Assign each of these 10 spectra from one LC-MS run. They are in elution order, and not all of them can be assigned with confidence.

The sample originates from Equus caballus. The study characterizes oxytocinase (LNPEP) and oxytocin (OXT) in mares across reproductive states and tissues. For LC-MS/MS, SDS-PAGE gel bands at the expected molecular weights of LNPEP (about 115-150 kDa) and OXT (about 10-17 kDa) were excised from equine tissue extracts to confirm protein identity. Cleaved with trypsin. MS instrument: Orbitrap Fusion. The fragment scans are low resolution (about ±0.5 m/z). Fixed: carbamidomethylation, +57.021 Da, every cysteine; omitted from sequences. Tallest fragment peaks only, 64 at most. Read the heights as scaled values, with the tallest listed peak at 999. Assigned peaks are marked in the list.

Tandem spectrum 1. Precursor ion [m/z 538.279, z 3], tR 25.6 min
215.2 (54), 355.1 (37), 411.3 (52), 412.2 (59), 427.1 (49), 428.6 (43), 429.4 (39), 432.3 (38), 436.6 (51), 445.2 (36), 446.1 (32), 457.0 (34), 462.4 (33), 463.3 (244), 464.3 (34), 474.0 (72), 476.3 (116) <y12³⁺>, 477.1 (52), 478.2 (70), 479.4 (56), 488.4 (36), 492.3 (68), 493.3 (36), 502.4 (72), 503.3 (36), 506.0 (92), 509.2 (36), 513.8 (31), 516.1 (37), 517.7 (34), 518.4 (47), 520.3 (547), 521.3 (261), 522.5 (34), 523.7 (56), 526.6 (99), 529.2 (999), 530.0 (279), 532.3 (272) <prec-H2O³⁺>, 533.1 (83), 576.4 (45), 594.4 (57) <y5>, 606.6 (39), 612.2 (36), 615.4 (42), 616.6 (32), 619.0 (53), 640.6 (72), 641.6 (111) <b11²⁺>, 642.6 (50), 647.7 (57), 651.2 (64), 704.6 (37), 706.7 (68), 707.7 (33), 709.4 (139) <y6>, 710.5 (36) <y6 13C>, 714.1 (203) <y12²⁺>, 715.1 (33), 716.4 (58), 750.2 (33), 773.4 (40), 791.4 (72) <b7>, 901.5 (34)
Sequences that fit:
#1 GEFKELSLDDFKGK, probability 99%
Monoisotopic mass: 1611.8144 Da
Share of listed intensity explained: 17%
Protein: Thioredoxin-dependent peroxide reductase, mitochondrial (PRDX3, F6Z7J2)
Protein positions: 176-189
Residues whose order the peaks leave open: G1-E2, F3-S7, D10-F11, K12-K14

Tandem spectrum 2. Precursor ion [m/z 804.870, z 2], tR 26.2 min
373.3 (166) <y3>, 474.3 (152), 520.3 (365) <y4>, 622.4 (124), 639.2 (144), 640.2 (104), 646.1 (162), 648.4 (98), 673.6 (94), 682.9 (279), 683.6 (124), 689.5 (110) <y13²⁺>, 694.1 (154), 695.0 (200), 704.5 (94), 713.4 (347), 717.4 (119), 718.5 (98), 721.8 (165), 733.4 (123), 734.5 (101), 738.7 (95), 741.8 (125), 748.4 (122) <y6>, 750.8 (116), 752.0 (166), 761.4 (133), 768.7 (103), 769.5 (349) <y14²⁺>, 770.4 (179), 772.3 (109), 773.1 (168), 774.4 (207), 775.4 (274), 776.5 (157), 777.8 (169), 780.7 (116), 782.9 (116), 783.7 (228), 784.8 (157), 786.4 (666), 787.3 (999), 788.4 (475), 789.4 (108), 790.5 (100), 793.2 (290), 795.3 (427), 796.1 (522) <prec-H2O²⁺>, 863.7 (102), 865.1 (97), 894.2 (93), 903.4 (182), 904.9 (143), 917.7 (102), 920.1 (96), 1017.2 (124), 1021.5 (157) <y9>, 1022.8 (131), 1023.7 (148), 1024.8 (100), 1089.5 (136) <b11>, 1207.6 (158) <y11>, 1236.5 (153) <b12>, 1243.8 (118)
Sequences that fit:
#1 ACGLGEGDTEVFPTR, probability 90%
Monoisotopic mass: 1607.7250 Da
Share of listed intensity explained: 19%
Protein: Non-lysosomal glucosylceramidase (GBA2, F7D2A3)
Protein positions: 766-780
Residues whose order the peaks leave open: G3-L4, G5-E6, G7-T9, E10-V11, P13-R15

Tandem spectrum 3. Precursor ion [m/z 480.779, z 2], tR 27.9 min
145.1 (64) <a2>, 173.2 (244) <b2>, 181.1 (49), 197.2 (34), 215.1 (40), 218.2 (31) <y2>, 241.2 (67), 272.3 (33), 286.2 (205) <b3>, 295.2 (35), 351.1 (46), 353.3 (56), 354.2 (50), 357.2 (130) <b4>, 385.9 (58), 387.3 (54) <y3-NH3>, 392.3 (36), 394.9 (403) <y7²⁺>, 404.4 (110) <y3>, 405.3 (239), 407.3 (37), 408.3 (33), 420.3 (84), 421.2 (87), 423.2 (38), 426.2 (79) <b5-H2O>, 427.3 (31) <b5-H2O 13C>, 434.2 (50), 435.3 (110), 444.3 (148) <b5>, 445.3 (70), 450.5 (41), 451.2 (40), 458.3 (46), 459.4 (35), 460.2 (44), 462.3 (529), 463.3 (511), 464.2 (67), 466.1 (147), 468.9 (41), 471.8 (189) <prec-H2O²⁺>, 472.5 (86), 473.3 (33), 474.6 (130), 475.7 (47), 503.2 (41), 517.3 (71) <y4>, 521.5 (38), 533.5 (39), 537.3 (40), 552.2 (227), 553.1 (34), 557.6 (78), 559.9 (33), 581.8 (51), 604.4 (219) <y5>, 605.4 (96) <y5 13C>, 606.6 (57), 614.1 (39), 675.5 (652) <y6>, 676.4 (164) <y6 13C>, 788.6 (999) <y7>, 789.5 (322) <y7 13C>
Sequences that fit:
#1 TAIASLWAK, probability 99%
Monoisotopic mass: 959.5440 Da
Share of listed intensity explained: 53%
Protein: Globin B2 (GLNB2, A0A1K0FUK6)
Protein positions: 10-18
Residues whose order the peaks leave open: T1-A2, A8-K9

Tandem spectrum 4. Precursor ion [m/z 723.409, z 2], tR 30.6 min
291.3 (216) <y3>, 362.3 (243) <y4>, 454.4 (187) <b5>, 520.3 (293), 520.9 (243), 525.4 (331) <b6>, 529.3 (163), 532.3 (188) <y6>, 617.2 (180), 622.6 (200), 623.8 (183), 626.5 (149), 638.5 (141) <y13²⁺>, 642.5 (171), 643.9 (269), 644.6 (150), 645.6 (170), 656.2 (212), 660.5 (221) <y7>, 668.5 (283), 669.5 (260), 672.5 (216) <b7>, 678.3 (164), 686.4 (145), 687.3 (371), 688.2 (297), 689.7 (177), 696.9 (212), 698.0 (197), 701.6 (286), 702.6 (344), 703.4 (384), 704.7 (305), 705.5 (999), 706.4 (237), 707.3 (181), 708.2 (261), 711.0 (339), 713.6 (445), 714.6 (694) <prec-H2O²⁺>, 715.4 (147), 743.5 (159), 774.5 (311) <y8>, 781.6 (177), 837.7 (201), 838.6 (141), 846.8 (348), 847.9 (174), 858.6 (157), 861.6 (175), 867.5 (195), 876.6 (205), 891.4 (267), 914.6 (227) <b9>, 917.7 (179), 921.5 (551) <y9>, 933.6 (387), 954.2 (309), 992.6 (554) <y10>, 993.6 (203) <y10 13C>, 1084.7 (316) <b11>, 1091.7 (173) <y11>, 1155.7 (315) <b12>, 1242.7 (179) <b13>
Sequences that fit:
#1 VAIAVAFNQGIASGK, probability 99%
Monoisotopic mass: 1444.8038 Da
Share of listed intensity explained: 31%
Protein: Urocanate hydratase (UROC1, A0A3Q2IBY9)
Protein positions: 542-556
Residues whose order the peaks leave open: V1-A2, I3-A4, G10-I11, G14-K15

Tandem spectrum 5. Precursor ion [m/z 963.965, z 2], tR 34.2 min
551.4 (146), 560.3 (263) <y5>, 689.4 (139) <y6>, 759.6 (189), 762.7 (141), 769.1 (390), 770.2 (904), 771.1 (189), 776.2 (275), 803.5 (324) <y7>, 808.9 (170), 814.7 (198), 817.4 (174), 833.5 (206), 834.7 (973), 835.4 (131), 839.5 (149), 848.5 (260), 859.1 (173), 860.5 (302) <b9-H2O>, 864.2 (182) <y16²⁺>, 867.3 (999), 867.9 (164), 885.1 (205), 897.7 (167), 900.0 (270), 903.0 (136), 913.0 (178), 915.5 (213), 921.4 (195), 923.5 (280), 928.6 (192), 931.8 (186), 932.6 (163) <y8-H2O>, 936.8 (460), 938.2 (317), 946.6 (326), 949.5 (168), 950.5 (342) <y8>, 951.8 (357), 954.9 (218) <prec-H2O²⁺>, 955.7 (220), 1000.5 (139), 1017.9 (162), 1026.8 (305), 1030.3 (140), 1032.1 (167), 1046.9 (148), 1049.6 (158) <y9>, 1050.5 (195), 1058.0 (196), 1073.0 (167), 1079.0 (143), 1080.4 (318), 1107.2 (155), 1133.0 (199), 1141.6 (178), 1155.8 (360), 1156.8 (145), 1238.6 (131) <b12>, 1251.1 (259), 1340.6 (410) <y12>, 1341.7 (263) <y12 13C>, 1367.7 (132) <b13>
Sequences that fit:
#1 SLVSTVGSM[Oxidation]VFNEGEAQR, probability 99%
Monoisotopic mass: 1925.9153 Da
Share of listed intensity explained: 19%
Protein: Ribosome-binding protein 1 (RRBP1, F7D6P8)
Protein positions: 673-690
Residues whose order the peaks leave open: S1-L2, V3-V6, G7-M9, G14-R18

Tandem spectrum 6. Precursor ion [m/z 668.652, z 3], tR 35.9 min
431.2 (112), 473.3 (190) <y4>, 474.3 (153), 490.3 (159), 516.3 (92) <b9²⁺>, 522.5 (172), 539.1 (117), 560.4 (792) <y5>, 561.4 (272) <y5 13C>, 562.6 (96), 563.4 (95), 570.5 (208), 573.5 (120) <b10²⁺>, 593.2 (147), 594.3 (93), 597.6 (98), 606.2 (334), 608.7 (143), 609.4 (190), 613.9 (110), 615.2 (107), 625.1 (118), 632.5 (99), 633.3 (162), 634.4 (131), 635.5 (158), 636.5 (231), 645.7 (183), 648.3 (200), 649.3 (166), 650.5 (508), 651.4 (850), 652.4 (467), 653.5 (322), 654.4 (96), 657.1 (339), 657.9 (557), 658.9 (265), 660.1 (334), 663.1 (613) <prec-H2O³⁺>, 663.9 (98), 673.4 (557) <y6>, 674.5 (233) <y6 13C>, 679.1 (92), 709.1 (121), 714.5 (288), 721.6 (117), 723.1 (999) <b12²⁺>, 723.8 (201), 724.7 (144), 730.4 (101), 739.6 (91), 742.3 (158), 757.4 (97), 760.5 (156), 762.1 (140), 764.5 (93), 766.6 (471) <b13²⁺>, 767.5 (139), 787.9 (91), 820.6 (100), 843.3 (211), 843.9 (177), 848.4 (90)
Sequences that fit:
#1 DSHNM[Oxidation]IFVANWISPNSR, probability 99%
Monoisotopic mass: 2002.9319 Da
Share of listed intensity explained: 30%
Protein: Placenta-expressed transcript 1 protein (PLET1, A0A3Q2HZL6)
Protein positions: 105-121
Residues whose order the peaks leave open: D1-A9, P14-R17

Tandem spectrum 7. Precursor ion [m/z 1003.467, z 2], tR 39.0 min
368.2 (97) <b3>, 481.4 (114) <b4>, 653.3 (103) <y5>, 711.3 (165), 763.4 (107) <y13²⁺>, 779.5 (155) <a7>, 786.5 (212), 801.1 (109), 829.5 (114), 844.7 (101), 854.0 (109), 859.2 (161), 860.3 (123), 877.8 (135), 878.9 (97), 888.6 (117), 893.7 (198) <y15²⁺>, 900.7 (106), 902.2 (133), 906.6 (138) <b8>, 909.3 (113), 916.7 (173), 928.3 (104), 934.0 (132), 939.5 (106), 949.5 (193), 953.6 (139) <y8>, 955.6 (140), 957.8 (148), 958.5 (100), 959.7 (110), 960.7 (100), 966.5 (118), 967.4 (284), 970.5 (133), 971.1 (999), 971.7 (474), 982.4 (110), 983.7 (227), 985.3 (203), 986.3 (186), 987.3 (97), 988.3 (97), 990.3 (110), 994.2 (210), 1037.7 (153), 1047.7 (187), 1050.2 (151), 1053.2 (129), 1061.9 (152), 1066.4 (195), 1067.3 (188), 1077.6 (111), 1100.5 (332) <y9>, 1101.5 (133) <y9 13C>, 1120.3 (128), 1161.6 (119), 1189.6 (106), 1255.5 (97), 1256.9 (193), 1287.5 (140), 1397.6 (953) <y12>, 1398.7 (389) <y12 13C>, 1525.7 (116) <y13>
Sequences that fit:
#1 GYFIQPTVFSNVSDEM[Oxidation]R, probability 90%
Monoisotopic mass: 2004.9251 Da
Share of listed intensity explained: 26%
Protein: Aldehyde dehydrogenase 1A1 (ALDH1A1, P15437)
Protein positions: 379-395
Residues whose order the peaks leave open: G1-Y2, P6-V8, S10-V12, S13-R17

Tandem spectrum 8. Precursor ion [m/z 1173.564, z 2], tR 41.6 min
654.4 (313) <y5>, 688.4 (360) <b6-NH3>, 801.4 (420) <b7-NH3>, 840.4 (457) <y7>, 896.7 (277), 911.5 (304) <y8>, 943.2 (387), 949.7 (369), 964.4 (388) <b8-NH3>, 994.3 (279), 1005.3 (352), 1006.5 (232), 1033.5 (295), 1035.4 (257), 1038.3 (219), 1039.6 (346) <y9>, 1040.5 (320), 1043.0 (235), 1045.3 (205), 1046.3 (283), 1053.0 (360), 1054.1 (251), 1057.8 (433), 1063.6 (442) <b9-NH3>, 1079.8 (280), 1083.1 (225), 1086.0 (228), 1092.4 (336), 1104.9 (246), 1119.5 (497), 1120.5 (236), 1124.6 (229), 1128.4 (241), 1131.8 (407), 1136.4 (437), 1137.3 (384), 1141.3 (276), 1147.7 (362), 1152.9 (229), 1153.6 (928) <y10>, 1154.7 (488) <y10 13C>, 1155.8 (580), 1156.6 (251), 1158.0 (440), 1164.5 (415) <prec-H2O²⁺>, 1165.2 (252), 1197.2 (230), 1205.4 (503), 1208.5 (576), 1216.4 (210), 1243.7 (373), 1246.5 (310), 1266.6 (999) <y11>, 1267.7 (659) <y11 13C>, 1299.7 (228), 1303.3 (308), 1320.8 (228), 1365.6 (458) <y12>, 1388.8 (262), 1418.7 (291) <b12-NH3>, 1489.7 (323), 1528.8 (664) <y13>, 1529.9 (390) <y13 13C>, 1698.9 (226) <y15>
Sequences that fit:
#1 QQLDYGIYVINQAGEAM[Oxidation]FNR, probability 99%
Monoisotopic mass: 2345.1110 Da
Share of listed intensity explained: 37%
Protein: Beta-1,4-galactosyltransferase (B4GALT1, F6SRF3)
Protein positions: 205-224
Residues whose order the peaks leave open: Q1-Y5, G6-I7, G14-E15, A16-R20

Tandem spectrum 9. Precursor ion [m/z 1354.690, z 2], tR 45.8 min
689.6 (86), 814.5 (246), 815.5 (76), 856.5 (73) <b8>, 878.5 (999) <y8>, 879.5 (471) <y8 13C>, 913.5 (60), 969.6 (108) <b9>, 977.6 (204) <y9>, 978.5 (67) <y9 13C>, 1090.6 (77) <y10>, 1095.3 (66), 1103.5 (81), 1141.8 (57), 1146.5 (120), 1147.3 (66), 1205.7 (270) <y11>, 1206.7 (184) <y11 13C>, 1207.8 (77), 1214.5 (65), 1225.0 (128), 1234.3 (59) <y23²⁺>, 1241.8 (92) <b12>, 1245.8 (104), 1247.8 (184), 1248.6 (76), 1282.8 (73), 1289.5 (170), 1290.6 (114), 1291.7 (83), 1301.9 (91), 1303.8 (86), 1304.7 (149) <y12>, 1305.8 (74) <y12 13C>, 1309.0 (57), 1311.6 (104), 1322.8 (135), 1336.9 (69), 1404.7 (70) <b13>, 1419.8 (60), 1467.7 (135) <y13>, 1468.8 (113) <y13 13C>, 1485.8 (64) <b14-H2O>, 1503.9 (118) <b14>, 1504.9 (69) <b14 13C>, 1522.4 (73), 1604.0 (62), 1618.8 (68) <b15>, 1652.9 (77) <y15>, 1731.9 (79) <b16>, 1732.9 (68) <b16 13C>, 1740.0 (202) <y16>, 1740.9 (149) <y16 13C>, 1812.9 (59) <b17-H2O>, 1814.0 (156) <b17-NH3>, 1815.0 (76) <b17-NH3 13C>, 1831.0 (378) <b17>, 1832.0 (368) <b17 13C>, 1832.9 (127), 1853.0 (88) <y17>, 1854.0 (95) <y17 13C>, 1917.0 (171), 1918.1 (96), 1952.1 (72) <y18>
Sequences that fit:
#1 IQETGDIVISNAYVDLVPTSDM[Oxidation]LAK, probability 90%
Monoisotopic mass: 2707.3626 Da
Share of listed intensity explained: 64%
Residues whose order the peaks leave open: I1-Q2, E3-I7, N11-A12, P18-K25

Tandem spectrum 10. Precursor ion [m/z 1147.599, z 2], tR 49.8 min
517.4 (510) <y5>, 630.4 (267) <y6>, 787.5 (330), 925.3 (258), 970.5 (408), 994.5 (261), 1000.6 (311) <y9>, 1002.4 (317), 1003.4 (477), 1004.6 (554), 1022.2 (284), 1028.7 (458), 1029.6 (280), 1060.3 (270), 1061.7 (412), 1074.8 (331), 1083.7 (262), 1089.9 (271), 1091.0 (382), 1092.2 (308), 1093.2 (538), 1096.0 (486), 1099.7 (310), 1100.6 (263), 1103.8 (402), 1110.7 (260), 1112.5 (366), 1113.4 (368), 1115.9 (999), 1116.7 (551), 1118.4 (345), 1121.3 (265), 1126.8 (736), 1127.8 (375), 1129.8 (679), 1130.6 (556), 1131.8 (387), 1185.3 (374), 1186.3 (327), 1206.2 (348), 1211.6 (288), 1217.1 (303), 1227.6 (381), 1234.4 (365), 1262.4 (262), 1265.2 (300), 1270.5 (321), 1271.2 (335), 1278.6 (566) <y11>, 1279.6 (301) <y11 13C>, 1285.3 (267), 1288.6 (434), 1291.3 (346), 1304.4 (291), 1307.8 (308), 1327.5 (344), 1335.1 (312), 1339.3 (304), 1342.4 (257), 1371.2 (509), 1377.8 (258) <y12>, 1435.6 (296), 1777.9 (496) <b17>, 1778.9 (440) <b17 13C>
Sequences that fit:
#1 GSVAGVAVYLVYDQELLGPSEK, probability 80%
#2 other, probability 20%